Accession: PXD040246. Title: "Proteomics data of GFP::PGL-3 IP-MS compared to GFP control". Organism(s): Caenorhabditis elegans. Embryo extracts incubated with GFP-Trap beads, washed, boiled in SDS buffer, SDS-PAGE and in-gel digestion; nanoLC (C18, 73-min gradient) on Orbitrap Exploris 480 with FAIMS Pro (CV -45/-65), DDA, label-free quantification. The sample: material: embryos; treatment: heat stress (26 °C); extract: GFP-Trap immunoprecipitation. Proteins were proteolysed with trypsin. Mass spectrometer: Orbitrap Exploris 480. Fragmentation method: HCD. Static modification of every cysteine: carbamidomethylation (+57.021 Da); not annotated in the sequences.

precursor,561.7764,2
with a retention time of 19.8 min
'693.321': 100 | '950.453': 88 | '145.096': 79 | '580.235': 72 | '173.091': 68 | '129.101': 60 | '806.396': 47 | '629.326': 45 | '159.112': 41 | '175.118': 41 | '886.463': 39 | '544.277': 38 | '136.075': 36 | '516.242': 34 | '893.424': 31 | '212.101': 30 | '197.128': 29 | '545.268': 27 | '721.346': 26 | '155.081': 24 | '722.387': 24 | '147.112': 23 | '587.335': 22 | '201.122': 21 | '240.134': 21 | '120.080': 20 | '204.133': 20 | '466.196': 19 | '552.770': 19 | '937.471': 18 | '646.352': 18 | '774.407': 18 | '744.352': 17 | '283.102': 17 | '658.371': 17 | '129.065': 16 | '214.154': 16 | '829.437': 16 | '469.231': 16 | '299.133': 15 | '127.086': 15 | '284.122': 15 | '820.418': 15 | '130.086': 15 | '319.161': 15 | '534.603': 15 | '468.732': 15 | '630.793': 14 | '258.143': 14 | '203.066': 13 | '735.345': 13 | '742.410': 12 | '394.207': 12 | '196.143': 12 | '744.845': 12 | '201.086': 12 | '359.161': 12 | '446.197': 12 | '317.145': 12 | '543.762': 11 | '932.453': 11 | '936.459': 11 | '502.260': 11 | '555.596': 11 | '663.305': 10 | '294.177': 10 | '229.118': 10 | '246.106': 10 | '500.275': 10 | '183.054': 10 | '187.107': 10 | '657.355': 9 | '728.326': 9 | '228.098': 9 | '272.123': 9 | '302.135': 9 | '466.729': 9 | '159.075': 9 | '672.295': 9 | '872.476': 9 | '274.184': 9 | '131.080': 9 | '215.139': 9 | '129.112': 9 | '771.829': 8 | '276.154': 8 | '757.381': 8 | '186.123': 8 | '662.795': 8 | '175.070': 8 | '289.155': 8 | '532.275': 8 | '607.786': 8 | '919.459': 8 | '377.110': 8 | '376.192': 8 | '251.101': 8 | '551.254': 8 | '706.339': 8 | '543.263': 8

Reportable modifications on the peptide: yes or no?
Yes, oxidation on M8.

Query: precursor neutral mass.
The m/z less the proton mass (1.00728), all multiplied by 2, is 1121.538 Da.

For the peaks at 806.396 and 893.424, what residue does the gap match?
A gap of 87.028 fits serine (S), residue mass 87.032.

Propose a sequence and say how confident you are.
ATGSLLNM[Oxidation]DGK, probability 0.99

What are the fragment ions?
147.112	y(1) +K
204.133	y(2) +G
319.161	y(3) +D
466.196	y(4) +M[Oxidation]
580.235	y(5) +N
693.321	y(6) +L
806.396	y(7) +L
893.424	y(8) +S
950.453	y(9) +G
173.091	b(2) +AT
317.145	b(4) +GS
657.355	b(7) +LLN
129.101	y(1)-H2O
130.086	y(1)-NH3
186.123	y(2)-H2O
187.107	y(2)-NH3
302.135	y(3)-NH3
516.242	y(5)-CH4SO
629.326	y(6)-CH4SO
742.410	y(7)-CH4SO
829.437	y(8)-CH4SO
886.463	y(9)-CH4SO
932.453	y(9)-H2O
466.729	y(9)-H2O^2
155.081	b(2)-H2O
212.101	b(3)-H2O
299.133	b(4)-H2O
145.096	a(2)
552.770	precursor-H2O^2
228.098	internal-TGS-H2O
240.134	internal-GSL-H2O
246.106	internal-TGS
258.143	internal-GSL
377.110	internal-NM[Oxidation]D

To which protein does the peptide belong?
tRNA (32-2'-O)-methyltransferase regulator THADA (CELE_Y92H12A.5, W6RTG0), residues 818 to 828.